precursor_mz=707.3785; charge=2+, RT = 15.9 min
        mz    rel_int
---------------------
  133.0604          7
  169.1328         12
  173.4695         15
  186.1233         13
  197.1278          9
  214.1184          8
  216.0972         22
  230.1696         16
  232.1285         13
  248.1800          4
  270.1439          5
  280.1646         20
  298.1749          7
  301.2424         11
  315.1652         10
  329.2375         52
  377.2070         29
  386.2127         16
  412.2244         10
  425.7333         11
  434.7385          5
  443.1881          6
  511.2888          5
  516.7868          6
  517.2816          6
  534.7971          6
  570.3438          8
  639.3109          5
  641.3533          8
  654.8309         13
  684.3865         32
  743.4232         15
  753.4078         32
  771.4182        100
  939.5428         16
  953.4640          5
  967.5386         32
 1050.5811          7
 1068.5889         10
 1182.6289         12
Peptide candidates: {"(tmt)-VPGSNSPVTNVN": "99%"}
Chemical formula: C57[13C]4H101N16[15N]O21 | Theoretical neutral mass: 1412.7462 Da | Mass error: -2.7 ppm | Intensity explained: 75% | Protein match: lytic cellulose monooxygenase (C4-dehydrogenating) (CTHT_0022130, G0S408) | Position in protein: 40-51 | Cleavage: one end was not made by the enzyme | Stretches of unproven order: P2-S4, P7-V8
Ions assigned:
133.06 y1
169.13 internal-PV-28
197.13 internal-PV
214.12 y2-18
216.10 internal-TN
230.17 cleaved tag
232.13 y2
280.16 internal-PVT-18
298.17 internal-PVT
301.24 a1
315.17 internal-VTN
329.24 b1
443.19 internal-PGSNS
511.29 internal-PVTNV
570.34 b4
684.39 b5
743.42 a6
753.41 b6-18
771.42 b6
939.54 a8
967.54 b8
1050.58 b9-18
1068.59 b9
1182.63 b10

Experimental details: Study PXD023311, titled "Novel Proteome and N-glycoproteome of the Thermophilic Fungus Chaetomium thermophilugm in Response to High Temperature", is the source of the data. Organism of origin: Thermochaetoides thermophila. Digestion was done with trypsin. Instrument: Q Exactive Plus (fragmentation by HCD).